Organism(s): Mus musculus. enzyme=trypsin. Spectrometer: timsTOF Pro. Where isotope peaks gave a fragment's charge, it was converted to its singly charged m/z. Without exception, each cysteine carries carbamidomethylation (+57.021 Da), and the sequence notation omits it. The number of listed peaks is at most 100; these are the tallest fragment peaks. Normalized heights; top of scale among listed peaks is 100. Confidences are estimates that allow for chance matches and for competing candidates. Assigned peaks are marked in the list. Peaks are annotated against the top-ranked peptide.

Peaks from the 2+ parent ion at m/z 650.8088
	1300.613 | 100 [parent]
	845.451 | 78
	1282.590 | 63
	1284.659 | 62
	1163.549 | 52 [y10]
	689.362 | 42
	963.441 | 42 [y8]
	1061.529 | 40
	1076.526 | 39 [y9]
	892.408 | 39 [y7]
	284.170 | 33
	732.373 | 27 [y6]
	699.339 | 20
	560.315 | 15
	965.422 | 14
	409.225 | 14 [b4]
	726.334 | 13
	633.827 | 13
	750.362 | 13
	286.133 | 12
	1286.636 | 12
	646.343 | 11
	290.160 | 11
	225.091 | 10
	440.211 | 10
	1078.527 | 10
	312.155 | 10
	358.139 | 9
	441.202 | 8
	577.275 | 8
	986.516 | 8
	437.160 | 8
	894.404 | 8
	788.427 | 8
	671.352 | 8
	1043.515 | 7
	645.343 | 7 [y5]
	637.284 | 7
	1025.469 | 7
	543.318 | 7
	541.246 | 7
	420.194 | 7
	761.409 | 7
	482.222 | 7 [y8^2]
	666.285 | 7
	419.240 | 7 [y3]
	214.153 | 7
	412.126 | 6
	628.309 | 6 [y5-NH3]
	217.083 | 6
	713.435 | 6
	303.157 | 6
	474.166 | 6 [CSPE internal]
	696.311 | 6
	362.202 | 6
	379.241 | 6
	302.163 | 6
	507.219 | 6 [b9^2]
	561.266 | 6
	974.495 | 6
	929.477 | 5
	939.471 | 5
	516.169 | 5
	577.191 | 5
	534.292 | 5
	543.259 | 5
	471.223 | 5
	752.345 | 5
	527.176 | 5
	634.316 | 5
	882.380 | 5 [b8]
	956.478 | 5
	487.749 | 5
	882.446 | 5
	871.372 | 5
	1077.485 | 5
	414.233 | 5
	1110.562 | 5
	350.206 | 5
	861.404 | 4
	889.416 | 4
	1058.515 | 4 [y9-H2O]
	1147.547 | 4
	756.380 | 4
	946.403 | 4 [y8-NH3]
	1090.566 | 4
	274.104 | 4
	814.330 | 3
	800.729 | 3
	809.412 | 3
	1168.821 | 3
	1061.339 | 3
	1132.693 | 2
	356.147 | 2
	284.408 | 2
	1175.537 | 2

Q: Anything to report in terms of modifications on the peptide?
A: No, none to report.

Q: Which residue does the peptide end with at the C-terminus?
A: Arginine (R).

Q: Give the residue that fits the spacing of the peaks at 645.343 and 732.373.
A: Measured gap 87.030 versus residue mass 87.032: a match to serine (S).

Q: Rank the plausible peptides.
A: HSIACSPEMLR - firm, 99%

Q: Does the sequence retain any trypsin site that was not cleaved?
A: Zero.